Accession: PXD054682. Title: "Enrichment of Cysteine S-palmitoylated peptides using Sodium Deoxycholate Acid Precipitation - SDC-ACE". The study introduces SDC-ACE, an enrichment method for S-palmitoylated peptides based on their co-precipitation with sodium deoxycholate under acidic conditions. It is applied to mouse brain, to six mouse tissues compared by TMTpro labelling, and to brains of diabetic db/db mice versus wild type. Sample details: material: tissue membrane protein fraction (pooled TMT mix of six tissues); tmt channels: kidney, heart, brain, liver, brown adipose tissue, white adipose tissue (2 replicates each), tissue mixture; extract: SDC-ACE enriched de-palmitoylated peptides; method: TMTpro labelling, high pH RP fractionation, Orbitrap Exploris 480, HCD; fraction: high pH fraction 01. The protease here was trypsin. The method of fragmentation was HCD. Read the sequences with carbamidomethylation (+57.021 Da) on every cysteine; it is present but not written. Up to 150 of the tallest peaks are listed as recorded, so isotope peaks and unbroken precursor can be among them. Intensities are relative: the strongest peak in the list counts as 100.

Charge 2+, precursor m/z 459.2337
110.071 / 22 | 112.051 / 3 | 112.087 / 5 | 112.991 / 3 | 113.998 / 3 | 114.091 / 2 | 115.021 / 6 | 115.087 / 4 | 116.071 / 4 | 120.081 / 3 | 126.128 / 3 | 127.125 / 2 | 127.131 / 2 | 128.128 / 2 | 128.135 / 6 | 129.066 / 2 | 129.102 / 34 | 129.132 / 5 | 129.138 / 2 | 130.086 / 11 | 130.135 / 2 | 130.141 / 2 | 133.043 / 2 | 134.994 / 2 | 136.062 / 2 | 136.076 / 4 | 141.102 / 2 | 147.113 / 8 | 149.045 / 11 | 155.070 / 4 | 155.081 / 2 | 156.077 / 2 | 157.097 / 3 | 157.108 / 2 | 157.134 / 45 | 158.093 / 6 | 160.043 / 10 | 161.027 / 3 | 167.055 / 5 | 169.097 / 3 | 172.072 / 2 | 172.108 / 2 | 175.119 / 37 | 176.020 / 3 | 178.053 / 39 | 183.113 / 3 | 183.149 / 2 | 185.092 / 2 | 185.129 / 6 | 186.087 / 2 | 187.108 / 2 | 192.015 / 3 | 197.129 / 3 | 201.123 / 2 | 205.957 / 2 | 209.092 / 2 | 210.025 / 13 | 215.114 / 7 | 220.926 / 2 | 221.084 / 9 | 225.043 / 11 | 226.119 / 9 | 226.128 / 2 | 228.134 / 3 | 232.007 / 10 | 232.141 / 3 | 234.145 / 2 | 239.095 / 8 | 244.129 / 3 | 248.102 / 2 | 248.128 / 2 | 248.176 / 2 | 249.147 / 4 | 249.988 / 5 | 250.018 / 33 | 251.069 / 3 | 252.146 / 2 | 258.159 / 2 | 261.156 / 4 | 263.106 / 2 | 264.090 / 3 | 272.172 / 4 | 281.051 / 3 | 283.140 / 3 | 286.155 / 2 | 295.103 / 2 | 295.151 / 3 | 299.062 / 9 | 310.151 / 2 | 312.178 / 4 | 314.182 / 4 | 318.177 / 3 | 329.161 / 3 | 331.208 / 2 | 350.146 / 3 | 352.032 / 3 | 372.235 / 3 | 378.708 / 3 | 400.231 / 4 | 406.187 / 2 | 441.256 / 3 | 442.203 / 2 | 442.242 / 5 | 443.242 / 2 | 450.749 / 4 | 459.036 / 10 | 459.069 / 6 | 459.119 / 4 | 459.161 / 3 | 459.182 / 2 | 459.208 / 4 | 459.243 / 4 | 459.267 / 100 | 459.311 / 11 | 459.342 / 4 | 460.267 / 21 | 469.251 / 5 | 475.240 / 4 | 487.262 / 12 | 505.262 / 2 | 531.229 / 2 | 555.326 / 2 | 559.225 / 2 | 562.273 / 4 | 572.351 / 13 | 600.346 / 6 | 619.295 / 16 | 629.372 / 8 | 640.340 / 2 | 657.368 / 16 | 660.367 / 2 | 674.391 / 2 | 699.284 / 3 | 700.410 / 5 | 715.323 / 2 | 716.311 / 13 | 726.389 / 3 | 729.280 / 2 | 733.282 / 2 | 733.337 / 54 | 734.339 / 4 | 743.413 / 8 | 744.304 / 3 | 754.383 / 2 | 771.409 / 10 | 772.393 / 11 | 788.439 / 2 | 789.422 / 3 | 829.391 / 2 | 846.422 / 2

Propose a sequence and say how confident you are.
AINGSYHR [almost certain]

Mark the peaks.
mz,ion
110.071,immonium H
112.087,immonium R-NH3
136.076,immonium Y
157.108,y1-H2O
157.134,a2
158.093,y1-NH3
175.119,y1
185.129,b2
295.151,y2-NH3
310.151,y5^2
312.178,y2
475.240,y3
562.273,y4
619.295,y5
715.323,y6-H2O
716.311,y6-NH3
733.337,y6
734.339,y6 M+1
829.391,y7-NH3
846.422,y7